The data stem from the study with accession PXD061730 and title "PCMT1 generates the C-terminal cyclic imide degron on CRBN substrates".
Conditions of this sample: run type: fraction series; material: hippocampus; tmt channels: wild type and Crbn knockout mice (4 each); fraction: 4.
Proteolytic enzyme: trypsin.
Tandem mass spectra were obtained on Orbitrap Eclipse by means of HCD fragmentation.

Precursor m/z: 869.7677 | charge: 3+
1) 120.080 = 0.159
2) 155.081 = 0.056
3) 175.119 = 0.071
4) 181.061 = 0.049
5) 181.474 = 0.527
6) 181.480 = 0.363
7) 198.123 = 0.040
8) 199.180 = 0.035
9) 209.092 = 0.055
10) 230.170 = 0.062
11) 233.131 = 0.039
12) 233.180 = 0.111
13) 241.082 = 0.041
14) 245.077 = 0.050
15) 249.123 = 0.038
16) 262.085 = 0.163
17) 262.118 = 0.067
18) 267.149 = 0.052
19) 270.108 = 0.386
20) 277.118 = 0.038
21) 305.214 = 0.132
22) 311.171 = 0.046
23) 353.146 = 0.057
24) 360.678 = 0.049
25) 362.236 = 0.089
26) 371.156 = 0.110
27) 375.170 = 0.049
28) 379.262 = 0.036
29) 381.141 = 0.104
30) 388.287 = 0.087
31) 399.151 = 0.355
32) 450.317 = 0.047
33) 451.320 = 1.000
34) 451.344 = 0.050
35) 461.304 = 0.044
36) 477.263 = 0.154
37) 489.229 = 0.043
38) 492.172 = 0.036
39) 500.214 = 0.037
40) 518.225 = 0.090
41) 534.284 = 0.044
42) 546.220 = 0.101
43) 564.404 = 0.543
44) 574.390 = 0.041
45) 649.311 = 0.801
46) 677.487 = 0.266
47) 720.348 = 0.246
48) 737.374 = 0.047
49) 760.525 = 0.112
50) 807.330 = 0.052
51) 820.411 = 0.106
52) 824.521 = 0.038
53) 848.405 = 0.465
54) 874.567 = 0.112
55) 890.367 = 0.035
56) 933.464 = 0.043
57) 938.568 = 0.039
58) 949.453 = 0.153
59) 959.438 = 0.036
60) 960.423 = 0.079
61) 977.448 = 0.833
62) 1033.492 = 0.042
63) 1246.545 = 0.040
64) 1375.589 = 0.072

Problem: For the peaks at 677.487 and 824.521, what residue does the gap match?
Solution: The separation is 147.034, consistent with methionine (M) with oxidation at residue mass 147.035.

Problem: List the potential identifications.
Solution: (+304.21)-GDGDAQEPGDEFFNM(+15.99)LIK(+304.21) (near certain, 99%)

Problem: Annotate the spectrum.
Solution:
* 451.320 = y1
* 564.404 = y2
* 677.487 = y3
* 824.521 = y4
* 938.568 = y5
* 362.236 = b1
* 477.263 = b2
* 534.284 = b3
* 649.311 = b4
* 720.348 = b5
* 848.405 = b6
* 977.448 = b7
* 1246.545 = b10
* 1375.589 = b11
* 760.525 = y4-CH4SO
* 874.567 = y5-CH4SO
* 959.438 = b7-H2O
* 960.423 = b7-NH3
* 820.411 = a6
* 949.453 = a7
* 155.081 = internal-PG
* 245.077 = internal-DE
* 249.123 = internal-EF-CO
* 262.085 = internal-NM(+15.99)
* 262.118 = internal-FN
* 270.108 = internal-PGD
* 277.118 = internal-EF
* 375.170 = internal-NM(+15.99)L
* 399.151 = internal-EPGD
* 546.220 = internal-PGDEF
* 120.080 = imm. F
* 305.214 = whole tag